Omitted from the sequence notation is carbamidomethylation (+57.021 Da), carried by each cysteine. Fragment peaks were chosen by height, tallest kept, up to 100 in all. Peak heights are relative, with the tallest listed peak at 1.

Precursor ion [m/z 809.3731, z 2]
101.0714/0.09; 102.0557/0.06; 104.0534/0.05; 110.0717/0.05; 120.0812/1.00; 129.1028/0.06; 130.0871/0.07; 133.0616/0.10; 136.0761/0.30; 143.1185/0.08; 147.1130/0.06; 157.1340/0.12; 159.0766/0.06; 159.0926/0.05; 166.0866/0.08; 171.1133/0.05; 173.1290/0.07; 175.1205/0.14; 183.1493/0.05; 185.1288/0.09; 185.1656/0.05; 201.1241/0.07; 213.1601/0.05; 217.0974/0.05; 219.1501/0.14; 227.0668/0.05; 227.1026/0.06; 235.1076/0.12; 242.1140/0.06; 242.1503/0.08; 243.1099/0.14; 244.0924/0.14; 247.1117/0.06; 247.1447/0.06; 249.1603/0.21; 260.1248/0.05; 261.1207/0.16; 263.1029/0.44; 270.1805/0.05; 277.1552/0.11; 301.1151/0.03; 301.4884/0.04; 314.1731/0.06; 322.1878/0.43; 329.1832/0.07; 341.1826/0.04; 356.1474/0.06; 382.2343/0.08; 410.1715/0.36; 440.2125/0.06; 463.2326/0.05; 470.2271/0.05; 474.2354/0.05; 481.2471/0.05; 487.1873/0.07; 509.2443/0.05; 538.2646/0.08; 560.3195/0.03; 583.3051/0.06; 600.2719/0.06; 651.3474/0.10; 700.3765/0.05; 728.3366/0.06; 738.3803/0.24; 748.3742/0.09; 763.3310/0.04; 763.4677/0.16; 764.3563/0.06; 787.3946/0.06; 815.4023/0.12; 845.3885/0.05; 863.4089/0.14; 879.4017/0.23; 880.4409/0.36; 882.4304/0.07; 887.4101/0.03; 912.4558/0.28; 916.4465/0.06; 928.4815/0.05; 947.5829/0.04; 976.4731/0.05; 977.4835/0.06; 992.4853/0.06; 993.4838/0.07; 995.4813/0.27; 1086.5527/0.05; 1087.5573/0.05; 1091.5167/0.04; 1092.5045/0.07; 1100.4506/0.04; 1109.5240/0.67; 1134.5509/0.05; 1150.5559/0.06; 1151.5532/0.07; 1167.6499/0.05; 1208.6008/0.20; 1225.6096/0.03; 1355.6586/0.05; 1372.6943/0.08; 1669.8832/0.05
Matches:
* FDFVNDAASLTDFR | 0.90
Mods: none | Formula: C73H104N18O24 | Calculated monoisotopic mass: 1616.7471 Da | Mass error: -9.5 ppm | Explained intensity: 44% | Backbone bonds with an ion: 9 of 13 | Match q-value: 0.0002 | Precursor neutral mass: 1616.732 Da | Order taken from the database: F1-D2, D6-A8, T11-D12
Fragment ions: imm F at 120.08, AS internal at 159.08, SL-CO internal at 173.13, y1 at 175.12, SL internal at 201.12, FV-CO internal at 219.15, a2 at 235.11, FV internal at 247.14, b2 at 263.10, NDA internal at 301.12, y2 at 322.19, b3 at 410.17, a4 at 481.25, b4 at 509.24, y4 at 538.26, y5 at 651.35, y6 at 738.38, y9 at 995.48, y10-H2O at 1091.52, y10-NH3 at 1092.50, y10 at 1109.52, y11 at 1208.60, y12 at 1355.66

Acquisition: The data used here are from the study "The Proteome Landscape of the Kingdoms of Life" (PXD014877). Sample conditions: organism: Gallus gallus; fraction: high-pH fraction 7. Digest: trypsin. Spectra were acquired by HCD fragmentation; the instrument was Q Exactive.